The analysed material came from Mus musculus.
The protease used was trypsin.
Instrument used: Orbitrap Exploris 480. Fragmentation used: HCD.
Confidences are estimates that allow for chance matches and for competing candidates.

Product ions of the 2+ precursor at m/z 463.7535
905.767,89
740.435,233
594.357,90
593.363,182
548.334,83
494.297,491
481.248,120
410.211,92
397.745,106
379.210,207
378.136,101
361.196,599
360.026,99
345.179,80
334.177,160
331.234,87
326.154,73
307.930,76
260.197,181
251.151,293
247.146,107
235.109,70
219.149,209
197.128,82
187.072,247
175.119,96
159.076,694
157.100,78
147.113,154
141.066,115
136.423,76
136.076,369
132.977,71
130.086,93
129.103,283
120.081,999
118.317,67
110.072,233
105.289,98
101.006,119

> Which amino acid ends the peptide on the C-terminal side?
K (lysine).

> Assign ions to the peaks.
147.113 is y_1, 260.197 is y_2, 331.234 is y_3, 494.297 is y_4, 593.363 is y_5, 740.435 is y_6, 187.072 is b_2, 129.103 is y_1-H2O, 130.086 is y_1-NH3, 159.076 is a_2, 219.149 is internal FV-CO, 235.109 is internal YA, 247.146 is internal FV, 334.177 is internal VYA, 410.211 is internal FVY, 481.248 is internal AFVY, 120.081 is imm(F), 136.076 is imm(Y)

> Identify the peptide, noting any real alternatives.
1) DAFVYAIK: confident

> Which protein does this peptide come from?
Transmembrane 9 superfamily member 3 (Tm9sf3, Q9ET30), residues 116 to 123.

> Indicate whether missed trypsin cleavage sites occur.
Missed cleavages: none.

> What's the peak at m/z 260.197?
m/z 260.197 = y_2; the last 2 residues (IK), charge 1+.